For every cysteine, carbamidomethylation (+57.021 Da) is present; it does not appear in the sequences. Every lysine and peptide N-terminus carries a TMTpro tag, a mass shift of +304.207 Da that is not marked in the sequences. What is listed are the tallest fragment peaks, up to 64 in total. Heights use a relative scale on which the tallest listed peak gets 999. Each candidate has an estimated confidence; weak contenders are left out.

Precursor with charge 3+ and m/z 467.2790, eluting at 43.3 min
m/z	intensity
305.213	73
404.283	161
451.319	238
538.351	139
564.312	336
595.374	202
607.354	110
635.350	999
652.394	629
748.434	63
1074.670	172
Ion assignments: 451.319 y1, 538.351 y2, 595.374 y3, 652.394 y4, 404.283 b1, 564.312 b2, 635.350 b3, 748.434 b4, 607.354 a3, 305.213 whole tag
Shortlist:
1. VCALGGSK | 0.99
Elemental formula: C48[13C]14H108N12[15N]4O17S
Mass error: +0.1 ppm
Share of listed intensity explained: 94%
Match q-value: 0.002
Organism: Homo sapiens
Precursor neutral mass: 1398.815 Da

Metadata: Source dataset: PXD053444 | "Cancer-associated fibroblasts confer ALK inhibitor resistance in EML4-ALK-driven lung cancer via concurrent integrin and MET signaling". Taxon: Homo sapiens. Sample details: run type: fraction series; extract: whole proteome (no phospho-enrichment); tmt channels: vehicle (DMSO) or ALK inhibitor (AL1), monoculture or coculture with fibroblasts, 4 replicates each; fraction: 21. The digest was prepared with trypsin. Acquisition was done on Q Exactive.